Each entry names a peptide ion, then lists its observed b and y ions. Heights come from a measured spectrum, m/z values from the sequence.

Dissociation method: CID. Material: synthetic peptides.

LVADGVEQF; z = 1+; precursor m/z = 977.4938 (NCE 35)
<pre>
294.145; 1 = y2
423.187; 3 = y3
456.245; 3 = b5
522.256; 3 = y4
555.314; 9 = b6
579.277; 5 = y5
684.356; 20 = b7
694.304; 41 = y6
765.341; 100 = y7
812.415; 60 = b8
864.410; 2 = y8
</pre>

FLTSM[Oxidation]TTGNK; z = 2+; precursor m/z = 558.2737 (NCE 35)
<pre>
261.156; 24 = y2
318.177; 7 = y3
362.207; 10 = b3
419.225; 13 = y4
520.273; 9 = y5
596.275; 4 = b5
667.308; 7 = y6
697.323; 3 = b6
754.340; 20 = y7
798.370; 3 = b7
855.392; 100 = b8
968.472; 1 = y9
969.435; 4 = b9
</pre>

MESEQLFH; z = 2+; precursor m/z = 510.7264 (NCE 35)
<pre>
156.077; 2 = y1
261.090; 38 = b2
303.145; 7 = y2
348.122; 4 = b3
380.685; 2 = y6^2
416.229; 7 = y3
477.165; 4 = b4
544.288; 7 = y4
605.224; 4 = b5
673.330; 10 = y5
718.308; 4 = b6
760.362; 100 = y6
865.376; 3 = b7
889.405; 12 = y7
</pre>

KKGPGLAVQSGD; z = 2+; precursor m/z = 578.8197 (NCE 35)
<pre>
191.066; 9 = y2
257.197; 20 = b2
278.098; 18 = y3
291.192; 2 = b6^2
314.219; 7 = b3
326.711; 4 = b7^2
376.245; 8 = b8^2
406.157; 30 = y4
411.271; 7 = b4
440.274; 27 = b9^2
468.293; 10 = b5
483.790; 24 = b10^2
505.225; 31 = y5
512.301; 29 = b11^2
514.772; 15 = y11^2
581.377; 7 = b6
652.414; 44 = b7
689.346; 12 = y7
746.368; 11 = y8
751.482; 100 = b8
843.421; 18 = y9
879.541; 70 = b9
900.442; 57 = y10
966.573; 6 = b10
1023.595; 2 = b11
1028.537; 41 = y11
</pre>

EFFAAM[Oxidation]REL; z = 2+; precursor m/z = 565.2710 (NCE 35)
<pre>
261.145; 21 = y2
277.118; 10 = b2
318.163; 1 = y5^2
353.681; 4 = y6^2
417.246; 34 = y3
424.187; 11 = b3
427.215; 30 = y7^2
435.202; 4 = b7^2
495.224; 13 = b4
499.724; 67 = b8^2
500.750; 72 = y8^2
635.318; 70 = y5
706.355; 52 = y6
713.296; 7 = b6
853.424; 28 = y7
869.397; 100 = b7
998.440; 12 = b8
</pre>